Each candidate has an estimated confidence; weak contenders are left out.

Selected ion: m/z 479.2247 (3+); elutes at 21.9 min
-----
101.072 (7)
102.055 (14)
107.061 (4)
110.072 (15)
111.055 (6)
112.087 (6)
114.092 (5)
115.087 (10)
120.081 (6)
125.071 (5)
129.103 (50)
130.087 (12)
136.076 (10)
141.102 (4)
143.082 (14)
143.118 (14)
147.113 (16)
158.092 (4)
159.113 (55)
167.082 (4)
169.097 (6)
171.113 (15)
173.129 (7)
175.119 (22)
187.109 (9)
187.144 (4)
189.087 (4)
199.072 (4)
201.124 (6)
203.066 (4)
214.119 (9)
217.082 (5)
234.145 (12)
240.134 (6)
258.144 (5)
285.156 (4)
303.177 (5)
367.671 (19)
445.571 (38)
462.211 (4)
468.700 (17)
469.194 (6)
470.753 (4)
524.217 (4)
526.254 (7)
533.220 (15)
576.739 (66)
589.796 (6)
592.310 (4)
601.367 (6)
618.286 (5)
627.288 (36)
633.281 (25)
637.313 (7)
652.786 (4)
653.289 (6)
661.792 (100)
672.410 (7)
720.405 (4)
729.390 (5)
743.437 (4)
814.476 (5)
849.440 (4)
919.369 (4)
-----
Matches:
  LGLSESDENC[+57.0215]RR | 99%
Modifications: carbamidomethylation on C10
Chemical formula: C55H94N20O23S
Calculated monoisotopic mass: 1434.6521 Da
Intensity explained: 43%
Organism: Homo sapiens
Order taken from the database: S6-D7, E8-R11
Annotated peaks:
- imm(E), 102.055
- imm(R-NH3), 112.087
- a2+, 143.118
- y1-NH3+, 158.092
- b2+, 171.113
- y1+, 175.119
- internal GLS-H2O, 240.134
- internal GLS, 258.144
- y5++, 367.671
- y7++, 468.700
- y8-H2O++, 524.217
- y8++, 533.220
- y9++, 576.739
- y10++, 633.281
- y11-H2O++, 652.786
- y11++, 661.792
- y7-NH3+, 919.369
Likely co-fragmented peptide: AAAAAAALQAK [z=2] - b2+ 143.082, y1+ 147.113, b3+ 214.119, b4+ 285.156, y6+ 601.367, y8+ 743.437, y9+ 814.476

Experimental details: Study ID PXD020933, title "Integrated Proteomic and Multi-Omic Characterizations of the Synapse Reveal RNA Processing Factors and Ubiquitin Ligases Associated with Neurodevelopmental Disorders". Species in the dataset: Homo sapiens and Mus musculus. Sample details: strain: hiPSC-derived induced neurons; material: induced neurons; time: 3 weeks; extract: postsynaptic density fraction. Protease for the digest: trypsin. Instrument and fragmentation method: Q Exactive, HCD.